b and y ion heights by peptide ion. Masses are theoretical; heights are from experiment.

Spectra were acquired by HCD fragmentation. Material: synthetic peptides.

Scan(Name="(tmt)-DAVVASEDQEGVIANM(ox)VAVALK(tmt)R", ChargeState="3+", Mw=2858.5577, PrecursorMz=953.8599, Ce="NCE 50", ms2=[(1330.632, 10, "b11"), (1144.568, 20, "b9"), (1016.510, 120, "b8"), (985.672, 30, "y7"), (901.483, 50, "b7"), (886.604, 40, "y6"), (815.566, 20, "y5"), (772.440, 120, "b6"), (716.498, 30, "y4"), (685.408, 330, "b5"), (645.461, 20, "y3"), (614.371, 669, "b4"), (532.377, 30, "y2"), (515.303, 999, "b3"), (416.234, 789, "b2"), (345.197, 579, "b1"), (175.119, 220, "y1")])

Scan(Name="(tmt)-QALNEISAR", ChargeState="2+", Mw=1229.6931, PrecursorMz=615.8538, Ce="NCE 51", ms2=[(873.479, 40, "y8"), (802.442, 30, "y7"), (785.435, 180, "b5"), (689.358, 40, "y6"), (656.393, 559, "b4"), (575.315, 40, "y5"), (542.350, 509, "b3"), (446.272, 210, "y4"), (429.266, 999, "b2"), (358.229, 949, "b1"), (333.188, 120, "y3"), (246.156, 150, "y2"), (175.119, 869, "y1")])

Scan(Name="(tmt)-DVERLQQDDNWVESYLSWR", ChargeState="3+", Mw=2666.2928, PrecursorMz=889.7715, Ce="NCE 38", ms2=[(1825.814, 30, "y14"), (1569.697, 50, "y12"), (1454.670, 150, "y11"), (1442.707, 140, "b10"), (1339.643, 300, "y10"), (1328.664, 110, "b9"), (1247.098, 30, "b18^2"), (1225.600, 140, "y9"), (1213.637, 80, "b8"), (1162.059, 70, "y18^2"), (1154.058, 30, "b17^2"), (1039.521, 400, "y8"), (972.468, 100, "b14^2"), (970.552, 60, "b6"), (940.452, 549, "y7"), (928.952, 200, "b13^2"), (864.431, 190, "b12^2"), (814.897, 460, "b11^2"), (811.410, 559, "y6"), (724.378, 160, "y5"), (721.857, 859, "b10^2"), (664.836, 999, "b9^2"), (607.322, 480, "b8^2"), (573.308, 460, "b3"), (561.314, 190, "y4"), (549.809, 100, "b7^2"), (485.780, 80, "b6^2"), (448.230, 270, "y3"), (444.266, 300, "b2"), (421.750, 20, "b5^2"), (406.208, 30, "y6^2"), (365.208, 250, "b4^2"), (361.198, 140, "y2"), (345.197, 649, "b1"), (175.119, 909, "y1")])

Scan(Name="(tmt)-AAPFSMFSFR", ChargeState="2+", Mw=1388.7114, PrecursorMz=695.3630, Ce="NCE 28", ms2=[(1215.607, 120, "b9"), (1089.519, 410, "y9"), (1068.539, 180, "b8"), (1018.482, 859, "y8"), (981.507, 180, "b7"), (921.429, 40, "y7"), (834.438, 230, "b6"), (774.360, 60, "y6"), (703.398, 120, "b5"), (687.328, 50, "y5"), (616.366, 70, "b4"), (409.219, 60, "y3"), (372.244, 999, "b2"), (301.207, 559, "b1"), (175.119, 300, "y1")])

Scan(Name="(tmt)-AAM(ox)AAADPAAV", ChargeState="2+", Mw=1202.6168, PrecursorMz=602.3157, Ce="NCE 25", ms2=[(1086.545, 24, "b10"), (1015.508, 122, "b9"), (847.418, 999, "b7"), (732.391, 244, "b6"), (661.354, 110, "b5"), (590.317, 85, "b4"), (519.280, 37, "b3"), (472.240, 85, "y5"), (372.244, 12, "b2"), (357.213, 329, "y4"), (301.207, 12, "b1"), (260.160, 12, "y3"), (189.123, 146, "y2"), (118.086, 24, "y1")])

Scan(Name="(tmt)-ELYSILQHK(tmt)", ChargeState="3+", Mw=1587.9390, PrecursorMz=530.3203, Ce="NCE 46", ms2=[(948.560, 30, "b6"), (835.476, 130, "b5"), (754.477, 40, "y4"), (722.392, 989, "b4"), (641.393, 70, "y3"), (635.360, 849, "b3"), (513.335, 509, "y2"), (472.297, 829, "b2"), (376.276, 999, "y1"), (359.213, 639, "b1"), (257.171, 240, "y2^2")])

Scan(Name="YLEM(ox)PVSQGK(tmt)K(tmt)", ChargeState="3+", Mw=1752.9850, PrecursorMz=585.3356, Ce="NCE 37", ms2=[(1201.767, 10, "y7"), (1005.646, 40, "y5"), (918.614, 10, "y4"), (790.555, 20, "y3"), (739.426, 50, "y9^2"), (674.905, 60, "y8^2"), (601.387, 999, "y7^2"), (552.861, 100, "y6^2"), (503.326, 340, "y5^2"), (459.810, 50, "y4^2"), (406.197, 90, "b3"), (395.781, 80, "y3^2"), (376.276, 60, "y1"), (277.155, 160, "b2")])

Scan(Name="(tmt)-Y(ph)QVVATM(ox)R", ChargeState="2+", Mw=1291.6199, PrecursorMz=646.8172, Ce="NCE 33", ms2=[(1118.516, 90, "b7"), (971.480, 170, "b6"), (870.432, 669, "b5"), (820.435, 100, "y7"), (799.395, 999, "b4"), (700.327, 649, "b3"), (692.376, 90, "y6"), (593.308, 350, "y5"), (494.239, 360, "y4"), (473.200, 270, "b1"), (423.202, 200, "y3"), (322.154, 90, "y2"), (175.119, 709, "y1")])